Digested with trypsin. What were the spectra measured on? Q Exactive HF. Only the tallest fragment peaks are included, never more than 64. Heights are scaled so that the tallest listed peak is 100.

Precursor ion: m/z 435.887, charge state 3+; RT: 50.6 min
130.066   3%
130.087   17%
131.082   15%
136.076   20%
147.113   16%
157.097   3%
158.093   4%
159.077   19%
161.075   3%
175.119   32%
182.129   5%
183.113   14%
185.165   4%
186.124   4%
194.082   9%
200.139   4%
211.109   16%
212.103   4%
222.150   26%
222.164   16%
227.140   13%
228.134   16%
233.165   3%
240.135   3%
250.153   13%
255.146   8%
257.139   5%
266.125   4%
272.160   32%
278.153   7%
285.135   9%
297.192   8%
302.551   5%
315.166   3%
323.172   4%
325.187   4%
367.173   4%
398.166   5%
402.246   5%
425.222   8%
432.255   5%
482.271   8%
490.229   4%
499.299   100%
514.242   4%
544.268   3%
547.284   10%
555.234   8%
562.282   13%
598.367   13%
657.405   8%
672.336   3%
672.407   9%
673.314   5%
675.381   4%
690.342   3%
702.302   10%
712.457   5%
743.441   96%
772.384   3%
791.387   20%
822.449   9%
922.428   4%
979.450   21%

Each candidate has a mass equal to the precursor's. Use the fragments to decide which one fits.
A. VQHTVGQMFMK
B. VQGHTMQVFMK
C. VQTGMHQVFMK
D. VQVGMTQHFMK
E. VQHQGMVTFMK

Select D (VQVGMTQHFMK).

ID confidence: 0.99
Explained peaks:
- y1-NH3, 130.09
- y1, 147.11
- a2, 200.14
- b2-NH3, 211.11
- b2, 228.13
- y2, 278.15
- int TQH, 367.17
- y3, 425.22
- y8++, 490.23
- int TQHF, 514.24
- y4-H2O, 544.27
- y4, 562.28
- y5-NH3, 673.31
- y5, 690.34
- y6, 791.39
- y7, 922.43
- y8, 979.45
Probable co-eluting peptide: SALVPGGIR (2+), giving b2 159.08, y1 175.12, b3 272.16, y4 402.25, y5 499.30, y6 598.37